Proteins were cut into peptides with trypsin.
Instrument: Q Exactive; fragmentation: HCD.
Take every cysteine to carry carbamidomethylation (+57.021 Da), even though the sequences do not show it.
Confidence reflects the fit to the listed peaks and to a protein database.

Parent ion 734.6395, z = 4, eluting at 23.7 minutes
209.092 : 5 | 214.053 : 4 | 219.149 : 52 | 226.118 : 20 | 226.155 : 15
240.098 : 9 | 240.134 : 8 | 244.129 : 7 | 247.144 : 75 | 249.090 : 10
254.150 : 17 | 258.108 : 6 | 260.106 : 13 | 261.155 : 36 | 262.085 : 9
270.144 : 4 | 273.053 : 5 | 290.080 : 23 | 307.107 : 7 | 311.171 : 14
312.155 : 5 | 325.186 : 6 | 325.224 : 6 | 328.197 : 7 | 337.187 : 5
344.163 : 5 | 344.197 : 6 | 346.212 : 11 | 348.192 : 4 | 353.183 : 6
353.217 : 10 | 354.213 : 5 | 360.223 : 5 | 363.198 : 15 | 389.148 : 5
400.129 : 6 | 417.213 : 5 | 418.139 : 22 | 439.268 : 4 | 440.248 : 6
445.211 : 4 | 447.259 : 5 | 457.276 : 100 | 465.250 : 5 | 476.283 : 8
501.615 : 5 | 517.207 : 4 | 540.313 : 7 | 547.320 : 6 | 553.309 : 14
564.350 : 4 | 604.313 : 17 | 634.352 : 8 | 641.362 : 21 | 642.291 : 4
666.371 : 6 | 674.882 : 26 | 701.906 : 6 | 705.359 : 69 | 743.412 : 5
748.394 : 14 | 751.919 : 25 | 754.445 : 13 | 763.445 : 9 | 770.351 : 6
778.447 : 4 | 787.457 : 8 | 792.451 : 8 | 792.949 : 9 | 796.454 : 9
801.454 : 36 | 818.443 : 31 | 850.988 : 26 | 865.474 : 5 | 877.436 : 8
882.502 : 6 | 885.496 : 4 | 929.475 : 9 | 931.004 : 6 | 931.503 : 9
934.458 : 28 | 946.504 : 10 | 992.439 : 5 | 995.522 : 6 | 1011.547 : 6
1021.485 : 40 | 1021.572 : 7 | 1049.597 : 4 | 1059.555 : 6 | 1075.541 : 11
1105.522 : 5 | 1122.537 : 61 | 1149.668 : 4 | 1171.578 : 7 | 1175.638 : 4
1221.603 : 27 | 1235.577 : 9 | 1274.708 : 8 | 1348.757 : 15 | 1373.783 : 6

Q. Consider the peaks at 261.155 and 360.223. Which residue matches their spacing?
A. Observed 99.068, residue mass 99.068, matched to valine (V).

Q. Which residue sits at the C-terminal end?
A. Lysine, i.e. K.

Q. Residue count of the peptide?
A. Residues: 26.

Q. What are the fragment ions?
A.
261.155 → y2 +NK
360.223 → y3 +V
457.276 → y4 +P
604.313 → y5 +M[+15.9949]
705.359 → y6 +T
353.183 → y6^2
818.443 → y7 +I
946.504 → y8 +Q
1075.541 → y9 +E
1235.577 → y10 +C
328.197 → b3 +AQK
553.309 → b5 +PQ
763.445 → b7 +PI
1348.757 → b12
674.882 → b12^2
751.919 → b14^2 +PG
501.615 → b14^3
801.454 → b15^2 +V
850.988 → b16^2 +V
931.004 → b17^2 +C
995.522 → b18^2 +E
1059.555 → b19^2 +Q
244.129 → y2-NH3
439.268 → y4-H2O
440.248 → y4-NH3
540.313 → y5-CH4SO
641.362 → y6-CH4SO
754.445 → y7-CH4SO
882.502 → y8-CH4SO
929.475 → y8-NH3
1011.547 → y9-CH4SO
1171.578 → y10-CH4SO
311.171 → b3-NH3
666.371 → b12-NH3^2
743.412 → b14-NH3^2
792.451 → b15-H2O^2
226.118 → int. PQ
226.155 → int. KP
240.098 → int. EQ-H2O
249.090 → int. TM[+15.9949]
254.150 → int. PGV
258.108 → int. EQ
260.106 → int. VC
262.085 → int. CE-CO
290.080 → int. CE
344.163 → int. M[+15.9949]PV
353.217 → int. PGVV
354.213 → int. QKP
389.148 → int. VCE
400.129 → int. CEQ-H2O
418.139 → int. CEQ
445.211 → int. TM[+15.9949]PV
517.207 → int. VCEQ
564.350 → int. PQPIK
642.291 → int. PGVVCE
792.949 → b15-H2O^2 13C
931.503 → b17^2 13C

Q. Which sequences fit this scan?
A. AQKPQPIKVETQPGVVCEQITM[+15.9949]PVNK (99%)
Probably mixed in: VFVTSGENSALSTR, charge 2, m/z 734.37; its peaks: b2 247.144, b3 346.212, y3 363.198, b4 447.259, y4 476.283, y5 547.320, y6 634.352, y7 748.394, y8 877.436, y9 934.458, y10 1021.485, y11 1122.537, y12 1221.603